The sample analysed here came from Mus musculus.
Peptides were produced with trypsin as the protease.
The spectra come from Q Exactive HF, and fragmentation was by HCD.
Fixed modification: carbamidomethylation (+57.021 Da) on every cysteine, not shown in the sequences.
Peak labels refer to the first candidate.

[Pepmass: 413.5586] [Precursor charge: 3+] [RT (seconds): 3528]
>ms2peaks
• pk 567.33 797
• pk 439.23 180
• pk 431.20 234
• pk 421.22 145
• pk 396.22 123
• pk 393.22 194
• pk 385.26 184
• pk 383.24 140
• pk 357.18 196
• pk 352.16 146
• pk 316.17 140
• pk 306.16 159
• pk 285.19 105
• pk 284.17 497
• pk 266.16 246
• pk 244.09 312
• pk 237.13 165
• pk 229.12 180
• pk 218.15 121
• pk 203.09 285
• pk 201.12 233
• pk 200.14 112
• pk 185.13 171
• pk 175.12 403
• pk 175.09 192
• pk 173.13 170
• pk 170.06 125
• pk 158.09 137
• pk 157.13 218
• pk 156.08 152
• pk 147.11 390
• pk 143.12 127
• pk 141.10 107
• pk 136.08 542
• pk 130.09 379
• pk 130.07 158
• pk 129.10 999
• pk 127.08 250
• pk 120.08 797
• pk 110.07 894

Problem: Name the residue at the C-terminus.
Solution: Lysine, i.e. K.

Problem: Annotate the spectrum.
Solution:
* 110.07 = immonium H
* 129.10 = y(1)-H2O
* 130.09 = y(1)-NH3
* 147.11 = y(1)
* 175.09 = a(2)
* 203.09 = b(2)
* 266.16 = y(2)-H2O
* 284.17 = y(2)
* 316.17 = b(3)
* 357.18 = internal LDQ
* 383.24 = y(3)
* 396.22 = y(7)-NH3^2+
* 421.22 = internal PSVH
* 431.20 = b(4)
* 567.33 = y(5)

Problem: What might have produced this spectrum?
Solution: MALDQIPSVHK, firm